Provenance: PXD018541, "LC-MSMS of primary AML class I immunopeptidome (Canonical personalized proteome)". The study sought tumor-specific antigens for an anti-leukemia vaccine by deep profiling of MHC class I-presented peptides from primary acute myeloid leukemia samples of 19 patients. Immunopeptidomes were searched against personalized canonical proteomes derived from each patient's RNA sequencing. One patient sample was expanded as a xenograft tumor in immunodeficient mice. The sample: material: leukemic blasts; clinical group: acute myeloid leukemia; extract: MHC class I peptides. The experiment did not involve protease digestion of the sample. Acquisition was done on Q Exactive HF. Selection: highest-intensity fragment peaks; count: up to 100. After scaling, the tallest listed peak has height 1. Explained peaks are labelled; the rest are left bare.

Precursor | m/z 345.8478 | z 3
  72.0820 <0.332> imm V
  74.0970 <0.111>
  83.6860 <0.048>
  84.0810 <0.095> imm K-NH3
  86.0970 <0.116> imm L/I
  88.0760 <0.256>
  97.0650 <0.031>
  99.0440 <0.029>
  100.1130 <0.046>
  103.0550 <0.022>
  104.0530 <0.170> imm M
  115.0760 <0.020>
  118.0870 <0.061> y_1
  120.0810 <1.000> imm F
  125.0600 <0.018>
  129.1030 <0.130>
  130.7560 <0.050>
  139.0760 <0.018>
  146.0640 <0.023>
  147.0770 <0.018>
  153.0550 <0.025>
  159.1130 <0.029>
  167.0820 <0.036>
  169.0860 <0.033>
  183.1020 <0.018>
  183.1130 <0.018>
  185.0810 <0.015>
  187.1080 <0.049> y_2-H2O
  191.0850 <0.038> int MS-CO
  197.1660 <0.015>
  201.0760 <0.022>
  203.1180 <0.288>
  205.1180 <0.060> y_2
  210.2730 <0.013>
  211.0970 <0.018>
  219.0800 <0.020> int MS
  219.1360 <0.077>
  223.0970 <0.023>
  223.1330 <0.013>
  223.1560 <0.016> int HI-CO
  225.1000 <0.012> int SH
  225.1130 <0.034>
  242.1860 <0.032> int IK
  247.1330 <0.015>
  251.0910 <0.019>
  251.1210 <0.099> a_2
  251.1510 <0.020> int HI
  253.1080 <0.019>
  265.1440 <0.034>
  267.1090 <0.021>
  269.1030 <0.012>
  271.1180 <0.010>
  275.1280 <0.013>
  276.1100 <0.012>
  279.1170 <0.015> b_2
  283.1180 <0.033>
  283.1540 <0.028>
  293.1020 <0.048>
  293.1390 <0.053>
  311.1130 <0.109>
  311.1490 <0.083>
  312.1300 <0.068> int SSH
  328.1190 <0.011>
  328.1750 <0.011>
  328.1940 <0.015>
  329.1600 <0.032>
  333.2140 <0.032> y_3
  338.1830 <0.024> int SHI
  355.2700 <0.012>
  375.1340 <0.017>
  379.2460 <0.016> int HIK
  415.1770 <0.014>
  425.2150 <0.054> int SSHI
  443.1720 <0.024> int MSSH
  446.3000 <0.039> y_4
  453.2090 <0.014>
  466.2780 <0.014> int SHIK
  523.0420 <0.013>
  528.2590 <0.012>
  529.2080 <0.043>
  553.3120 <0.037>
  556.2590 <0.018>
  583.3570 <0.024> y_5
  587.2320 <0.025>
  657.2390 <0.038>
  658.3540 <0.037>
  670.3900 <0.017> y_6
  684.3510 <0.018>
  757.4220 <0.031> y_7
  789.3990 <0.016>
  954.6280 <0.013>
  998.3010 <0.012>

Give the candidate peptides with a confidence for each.
FMSSHIKSV, probability 0.99

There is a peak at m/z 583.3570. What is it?
The peak at m/z 583.3570 is the ion y_5, which here means the last 5 residues (HIKSV), charge 1+.

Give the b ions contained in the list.
b2.

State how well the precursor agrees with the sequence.
Taking 345.8479 as the calculated m/z, the error equals -0.3 ppm.

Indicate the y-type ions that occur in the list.
y1, y2, y3, y4, y5, y6 and y7.